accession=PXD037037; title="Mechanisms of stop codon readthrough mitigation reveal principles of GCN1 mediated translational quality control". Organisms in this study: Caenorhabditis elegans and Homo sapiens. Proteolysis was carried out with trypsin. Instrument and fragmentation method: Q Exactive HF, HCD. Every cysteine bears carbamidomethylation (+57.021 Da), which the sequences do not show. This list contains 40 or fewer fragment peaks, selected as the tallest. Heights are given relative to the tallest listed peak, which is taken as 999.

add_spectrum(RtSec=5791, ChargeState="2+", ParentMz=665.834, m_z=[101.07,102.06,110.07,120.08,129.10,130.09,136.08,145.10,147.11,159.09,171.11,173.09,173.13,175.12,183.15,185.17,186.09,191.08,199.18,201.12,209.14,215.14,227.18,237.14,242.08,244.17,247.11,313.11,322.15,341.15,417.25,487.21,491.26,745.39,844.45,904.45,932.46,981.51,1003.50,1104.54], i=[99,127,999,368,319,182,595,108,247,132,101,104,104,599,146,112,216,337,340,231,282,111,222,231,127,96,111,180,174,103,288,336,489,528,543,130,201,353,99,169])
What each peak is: {"175.12": "y1", "417.25": "y3", "745.39": "y6", "844.45": "y7", "981.51": "y8", "491.26": "y8++", "487.21": "b3", "322.15": "a2", "209.14": "int(HV-CO)", "237.14": "int(HV)", "102.06": "immonium E", "110.07": "immonium H", "136.08": "immonium Y", "159.09": "immonium W"}
Potential peptides:
  YWHVNVDLER 99%
Formula: C61H87N17O17
Monoisotopic mass: 1329.6466 Da
Cleavages seen: 5 of 9
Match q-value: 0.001
Protein: C3H1-type domain-containing protein (CELE_Y53G8AR.9, Q9N3F7)
Position in protein: 164-173
Organism: Caenorhabditis elegans
Observed mass: 1329.653 Da
Order taken from the database: Y1-W2, N5-D7, L8-E9